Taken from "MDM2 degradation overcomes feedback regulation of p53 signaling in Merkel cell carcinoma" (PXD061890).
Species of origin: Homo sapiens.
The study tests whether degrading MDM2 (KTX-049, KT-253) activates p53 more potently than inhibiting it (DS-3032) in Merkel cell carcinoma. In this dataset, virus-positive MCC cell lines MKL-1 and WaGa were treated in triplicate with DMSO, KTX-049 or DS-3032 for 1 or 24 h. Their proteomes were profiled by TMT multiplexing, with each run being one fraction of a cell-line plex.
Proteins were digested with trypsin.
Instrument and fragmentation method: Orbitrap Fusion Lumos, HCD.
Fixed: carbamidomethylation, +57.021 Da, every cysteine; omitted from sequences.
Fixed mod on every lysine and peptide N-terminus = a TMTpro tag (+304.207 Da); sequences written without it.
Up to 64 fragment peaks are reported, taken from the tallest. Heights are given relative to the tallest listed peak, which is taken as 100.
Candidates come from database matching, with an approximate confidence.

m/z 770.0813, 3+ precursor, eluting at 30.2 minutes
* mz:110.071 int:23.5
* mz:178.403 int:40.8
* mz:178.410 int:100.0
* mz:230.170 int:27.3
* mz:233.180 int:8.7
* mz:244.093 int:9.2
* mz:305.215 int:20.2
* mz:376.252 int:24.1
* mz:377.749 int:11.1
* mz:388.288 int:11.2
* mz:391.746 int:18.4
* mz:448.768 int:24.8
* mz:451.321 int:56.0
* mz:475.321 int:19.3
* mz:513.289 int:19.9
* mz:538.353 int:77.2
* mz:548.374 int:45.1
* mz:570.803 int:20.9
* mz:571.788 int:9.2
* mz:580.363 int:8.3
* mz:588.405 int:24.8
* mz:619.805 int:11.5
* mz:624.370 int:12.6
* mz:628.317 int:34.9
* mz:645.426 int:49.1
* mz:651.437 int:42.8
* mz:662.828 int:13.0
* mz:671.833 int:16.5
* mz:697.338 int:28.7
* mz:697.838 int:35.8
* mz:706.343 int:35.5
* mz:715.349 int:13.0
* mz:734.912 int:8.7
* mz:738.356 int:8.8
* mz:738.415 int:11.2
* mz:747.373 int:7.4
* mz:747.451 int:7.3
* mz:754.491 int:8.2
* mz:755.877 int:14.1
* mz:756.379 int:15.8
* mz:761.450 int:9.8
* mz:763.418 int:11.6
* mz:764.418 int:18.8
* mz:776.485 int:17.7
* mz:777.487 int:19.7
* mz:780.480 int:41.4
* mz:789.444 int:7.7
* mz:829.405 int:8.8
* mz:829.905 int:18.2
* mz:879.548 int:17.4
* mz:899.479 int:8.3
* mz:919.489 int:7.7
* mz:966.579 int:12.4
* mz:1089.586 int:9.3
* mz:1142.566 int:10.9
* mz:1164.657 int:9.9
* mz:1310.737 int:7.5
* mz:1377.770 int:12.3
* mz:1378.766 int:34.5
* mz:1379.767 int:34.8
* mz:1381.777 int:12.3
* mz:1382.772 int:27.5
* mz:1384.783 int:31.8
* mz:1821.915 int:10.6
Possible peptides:
1. AVLGHNEDDSSVEISK (prob. 99%)
Formula: C86[13C]14H164N22[15N]4O35; Monoisotopic mass: 2307.2203 Da; Matched intensity: 48%; Cleavages seen: 15 of 15; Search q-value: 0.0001; Protein: Fanconi anemia group A protein (FANCA, O15360); Protein's organism: Homo sapiens; Precursor neutral mass: 2307.222 Da
Peak annotations: immonium H at 110.071, NE internal at 244.093, tag ion at 305.215, b1 at 376.252, b5²⁺ at 391.746, b6²⁺ at 448.768, y1 at 451.321, b2 at 475.321, b7²⁺ at 513.289, y2 at 538.353, b8²⁺ at 570.803, b3 at 588.405, b9-NH3²⁺ at 619.805, b9²⁺ at 628.317, b4 at 645.426, y3 at 651.437, b10-H2O²⁺ at 662.828, b10²⁺ at 671.833, b11-H2O²⁺ at 706.343, b11²⁺ at 715.349, b12-H2O²⁺ at 755.877, b12-H2O²⁺ M+1 at 756.379, y4 at 780.480, b13²⁺ at 829.405, y5 at 879.548, y6 at 966.579